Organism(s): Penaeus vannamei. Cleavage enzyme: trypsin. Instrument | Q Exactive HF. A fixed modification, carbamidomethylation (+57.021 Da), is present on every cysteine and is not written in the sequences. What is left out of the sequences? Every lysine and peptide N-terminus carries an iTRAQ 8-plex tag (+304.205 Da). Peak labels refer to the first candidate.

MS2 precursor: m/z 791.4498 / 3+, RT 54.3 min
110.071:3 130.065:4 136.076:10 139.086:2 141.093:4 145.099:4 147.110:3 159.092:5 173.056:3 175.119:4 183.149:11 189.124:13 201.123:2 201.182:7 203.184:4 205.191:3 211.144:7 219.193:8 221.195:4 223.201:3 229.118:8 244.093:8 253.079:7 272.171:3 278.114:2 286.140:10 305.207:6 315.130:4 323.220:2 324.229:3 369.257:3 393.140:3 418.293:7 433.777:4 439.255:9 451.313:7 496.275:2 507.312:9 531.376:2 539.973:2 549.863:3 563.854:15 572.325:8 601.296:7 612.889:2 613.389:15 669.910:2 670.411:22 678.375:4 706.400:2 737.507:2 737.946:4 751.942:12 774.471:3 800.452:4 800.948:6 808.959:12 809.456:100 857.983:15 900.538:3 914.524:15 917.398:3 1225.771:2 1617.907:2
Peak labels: immonium Y 136.076, int DG 173.056, int PI-CO 183.149, y2+ 189.124, int LD-CO 201.123, int PI 211.144, int LD 229.118, int DGA 244.093, int NY 278.114, int LDG 286.140, int DGAA 315.130, int PIL 324.229, b1++ 369.257, int NYD 393.140, b2++ 433.777, int DPIL 439.255, int PILDG 496.275, b3++ 507.312, b4++ 563.854, b5++ 613.389, b6++ 670.411, b1+ 737.507, b7++ 751.942, b8-H2O++ 800.452, b8-NH3++ 800.948, b8++ 809.456, b9++ 857.983, b10++ 914.524, b5+ 1225.771, b8+ 1617.907
First choice: KEFLVNYDPILDGAAV
Reliability: 0.99
Mods: only the fixed ones
Monoisotopic mass: 2371.3249 Da
Bonds covered: 11 of 15
Order not fixed by the main ion series: L11-A14, A15-V16